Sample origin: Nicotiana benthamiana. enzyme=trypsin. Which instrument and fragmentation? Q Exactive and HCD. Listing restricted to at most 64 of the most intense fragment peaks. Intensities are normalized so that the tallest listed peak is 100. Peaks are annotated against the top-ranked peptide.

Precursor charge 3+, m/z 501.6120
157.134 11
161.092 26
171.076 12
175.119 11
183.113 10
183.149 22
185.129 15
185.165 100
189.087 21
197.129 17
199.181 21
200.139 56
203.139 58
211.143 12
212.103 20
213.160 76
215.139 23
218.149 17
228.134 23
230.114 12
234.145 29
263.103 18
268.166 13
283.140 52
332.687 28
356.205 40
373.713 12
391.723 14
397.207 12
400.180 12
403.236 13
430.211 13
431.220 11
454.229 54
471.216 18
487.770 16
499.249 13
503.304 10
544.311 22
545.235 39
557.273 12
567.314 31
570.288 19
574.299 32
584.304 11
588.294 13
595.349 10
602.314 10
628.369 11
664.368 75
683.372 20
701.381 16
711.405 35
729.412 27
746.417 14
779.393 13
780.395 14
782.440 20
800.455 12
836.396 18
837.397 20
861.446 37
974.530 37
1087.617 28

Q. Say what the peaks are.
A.
| m/z | ion |
|---|---|
| 161.09 | a2 |
| 171.08 | b2-H2O |
| 189.09 | b2 |
| 200.14 | y2-H2O |
| 218.15 | y2 |
| 373.71 | y6^2+ |
| 487.77 | y8^2+ |
| 544.31 | y9^2+ |
| 746.42 | y6 |
| 861.45 | y7 |
| 974.53 | y8 |
| 1087.62 | y9 |

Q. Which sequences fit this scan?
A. STNILLDDKWVAK
ID confidence: 99%
Probably co-isolated: KYPGGAFDPLGYSK, 3+, precursor 500.59. Ions: y2 234.15, y3 397.21, y4 454.23, y5 567.31, b6 574.30, y6 664.37, y7 779.39, b8 836.40